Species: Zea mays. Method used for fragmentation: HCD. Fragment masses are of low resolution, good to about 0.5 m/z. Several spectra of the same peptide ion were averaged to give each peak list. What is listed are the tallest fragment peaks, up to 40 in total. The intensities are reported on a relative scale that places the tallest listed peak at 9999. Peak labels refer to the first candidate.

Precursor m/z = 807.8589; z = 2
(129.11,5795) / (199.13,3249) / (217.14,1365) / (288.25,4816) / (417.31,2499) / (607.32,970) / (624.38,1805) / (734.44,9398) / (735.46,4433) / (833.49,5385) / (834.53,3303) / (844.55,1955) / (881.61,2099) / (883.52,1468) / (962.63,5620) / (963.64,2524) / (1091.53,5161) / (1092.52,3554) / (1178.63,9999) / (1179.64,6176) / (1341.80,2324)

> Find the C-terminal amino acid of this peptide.
Residue: arginine (R).

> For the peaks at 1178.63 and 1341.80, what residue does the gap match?
The match is tyrosine (Y): gap 163.17, residue mass 163.06.

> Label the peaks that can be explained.
mz,ion
288.25,y2 +IR
417.31,y3 +E
734.44,y5 +WM
833.49,y6 +V
962.63,y7 +E
1091.53,y8 +E
1178.63,y9 +S
1341.80,y10 +Y
881.61,b8
735.46,y5 13C
834.53,y6 13C
963.64,y7 13C
1092.52,y8 13C
1179.64,y9 13C

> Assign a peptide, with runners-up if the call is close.
SADYSEEVWMEIR
How sure: 0.99

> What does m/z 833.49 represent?
m/z 833.49 is due to y6, that is, the last 6 residues (VWMEIR), charge 1+.